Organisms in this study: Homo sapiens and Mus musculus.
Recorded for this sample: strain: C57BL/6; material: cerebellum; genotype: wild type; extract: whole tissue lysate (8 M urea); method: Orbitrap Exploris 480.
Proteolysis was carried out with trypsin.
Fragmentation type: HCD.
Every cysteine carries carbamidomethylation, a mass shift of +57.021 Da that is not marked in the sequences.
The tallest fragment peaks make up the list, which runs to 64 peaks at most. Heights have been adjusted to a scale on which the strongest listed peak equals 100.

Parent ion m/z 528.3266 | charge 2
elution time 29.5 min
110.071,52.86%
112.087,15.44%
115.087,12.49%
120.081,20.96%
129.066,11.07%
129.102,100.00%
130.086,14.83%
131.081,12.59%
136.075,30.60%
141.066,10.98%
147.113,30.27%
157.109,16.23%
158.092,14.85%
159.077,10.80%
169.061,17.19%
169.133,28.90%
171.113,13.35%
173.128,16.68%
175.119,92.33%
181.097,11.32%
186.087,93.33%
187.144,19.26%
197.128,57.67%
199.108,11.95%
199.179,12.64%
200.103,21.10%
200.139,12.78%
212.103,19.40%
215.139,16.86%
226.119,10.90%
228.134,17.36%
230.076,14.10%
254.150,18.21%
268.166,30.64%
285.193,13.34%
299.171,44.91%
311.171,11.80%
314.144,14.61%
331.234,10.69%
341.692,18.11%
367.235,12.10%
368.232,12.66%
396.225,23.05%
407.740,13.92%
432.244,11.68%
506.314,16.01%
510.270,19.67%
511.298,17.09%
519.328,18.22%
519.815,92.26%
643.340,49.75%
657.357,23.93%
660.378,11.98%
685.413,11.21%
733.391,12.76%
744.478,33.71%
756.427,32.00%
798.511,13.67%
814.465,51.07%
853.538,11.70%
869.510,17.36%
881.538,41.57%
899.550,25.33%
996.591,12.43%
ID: RTIFLLHR
How sure: confident
Mods: none | Calculated mass: 1054.6400 Da | Precursor mass error: -1.3 ppm | Backbone bonds with an ion: 5 of 7 | Order not fixed by the main ion series: F4-L6
Annotation:
y1 175.12
precursor-NH3++ 519.82
imm. H 110.07
b7 881.54
b6 744.48
y7 899.55
imm. F 120.08
precursor-H2O++ 519.33
y1-H2O 157.11
imm. R-NH3 112.09
y1-NH3 158.09
y6 798.51
a7 853.54
y5 685.41